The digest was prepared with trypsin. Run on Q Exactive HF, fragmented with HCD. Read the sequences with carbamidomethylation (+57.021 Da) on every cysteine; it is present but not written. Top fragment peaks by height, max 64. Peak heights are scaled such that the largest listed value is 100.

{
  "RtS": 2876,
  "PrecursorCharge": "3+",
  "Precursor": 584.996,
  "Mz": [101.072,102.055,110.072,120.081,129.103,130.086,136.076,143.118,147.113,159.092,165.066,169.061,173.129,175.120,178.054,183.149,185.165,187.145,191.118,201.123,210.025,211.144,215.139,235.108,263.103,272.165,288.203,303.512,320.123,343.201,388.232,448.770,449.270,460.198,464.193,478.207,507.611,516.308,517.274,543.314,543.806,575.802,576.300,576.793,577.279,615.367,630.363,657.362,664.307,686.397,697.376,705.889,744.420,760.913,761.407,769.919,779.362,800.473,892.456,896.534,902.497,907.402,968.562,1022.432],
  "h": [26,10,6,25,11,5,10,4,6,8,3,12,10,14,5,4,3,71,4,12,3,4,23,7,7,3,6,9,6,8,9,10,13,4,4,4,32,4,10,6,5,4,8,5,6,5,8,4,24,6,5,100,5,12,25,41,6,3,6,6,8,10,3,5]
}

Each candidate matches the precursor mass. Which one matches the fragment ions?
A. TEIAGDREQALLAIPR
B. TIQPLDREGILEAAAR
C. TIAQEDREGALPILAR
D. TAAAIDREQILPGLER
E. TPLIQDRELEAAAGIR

B: TIQPLDREGILEAAAR. Matched fragment ions of the b and y series: 1 for A, 11 for B, 3 for C, 1 for D and 4 for E.

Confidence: confident
Peak identities:
y_1	175.12
y_4	388.23
y_5	517.27
y_6	630.36
y_8	800.47
y_10 2+	543.31
y_12 2+	657.36
y_13 2+	705.89
y_14 2+	769.92
b_2	215.14
b_3	343.20
y_13-NH3 2+	697.38
y_14-H2O 2+	760.91
y_14-NH3 2+	761.41
a_2	187.15
PL-CO internal	183.15
PL internal	211.14
immonium Q	101.07
immonium E	102.06
Likely interfering peptide: FDGWSIECR/2 at m/z 585.26, with b_2 263.10, b_3 320.12, y_3 464.19, y_4 577.28, y_5 664.31